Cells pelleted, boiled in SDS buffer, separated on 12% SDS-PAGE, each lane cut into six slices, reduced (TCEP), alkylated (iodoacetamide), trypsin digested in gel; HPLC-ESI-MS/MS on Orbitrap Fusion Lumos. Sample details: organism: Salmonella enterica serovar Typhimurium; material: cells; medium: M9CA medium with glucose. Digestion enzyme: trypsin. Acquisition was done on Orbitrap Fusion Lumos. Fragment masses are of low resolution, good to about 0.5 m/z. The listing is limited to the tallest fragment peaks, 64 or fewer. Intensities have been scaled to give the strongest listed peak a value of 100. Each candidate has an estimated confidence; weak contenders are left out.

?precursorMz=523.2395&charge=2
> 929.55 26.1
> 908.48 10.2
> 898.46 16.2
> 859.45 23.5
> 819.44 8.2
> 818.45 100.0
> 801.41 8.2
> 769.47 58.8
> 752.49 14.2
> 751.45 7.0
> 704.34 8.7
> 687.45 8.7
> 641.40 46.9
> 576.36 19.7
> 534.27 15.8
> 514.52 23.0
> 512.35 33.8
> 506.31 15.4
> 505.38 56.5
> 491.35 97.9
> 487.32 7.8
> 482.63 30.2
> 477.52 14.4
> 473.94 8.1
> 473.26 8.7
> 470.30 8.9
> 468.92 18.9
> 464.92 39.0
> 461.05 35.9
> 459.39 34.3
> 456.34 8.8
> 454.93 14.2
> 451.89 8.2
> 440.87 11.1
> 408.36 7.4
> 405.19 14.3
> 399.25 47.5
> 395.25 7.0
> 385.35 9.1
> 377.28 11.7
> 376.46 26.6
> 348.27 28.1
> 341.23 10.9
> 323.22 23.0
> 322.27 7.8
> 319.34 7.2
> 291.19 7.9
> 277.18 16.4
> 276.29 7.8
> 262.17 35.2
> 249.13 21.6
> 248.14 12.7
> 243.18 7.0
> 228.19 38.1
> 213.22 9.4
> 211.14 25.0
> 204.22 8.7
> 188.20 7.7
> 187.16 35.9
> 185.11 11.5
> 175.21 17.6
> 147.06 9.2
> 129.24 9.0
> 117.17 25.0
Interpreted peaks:
y1 175.21
y2 262.17
y3 399.25
y4 512.35
y5 641.40
y6 769.47
y6^2 385.35
y7 898.46
b2 277.18
b3 405.19
b4 534.27
y6-18 751.45
a2 249.13
p-18^2 514.52
First choice: M[Oxidation]EQELHSR - confident
Modifications: oxidation on M1; Precursor error: -1.3 ppm; Cleavages seen: 7 of 7; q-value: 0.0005; Neutral mass: 1044.464 Da; Order taken from the database: none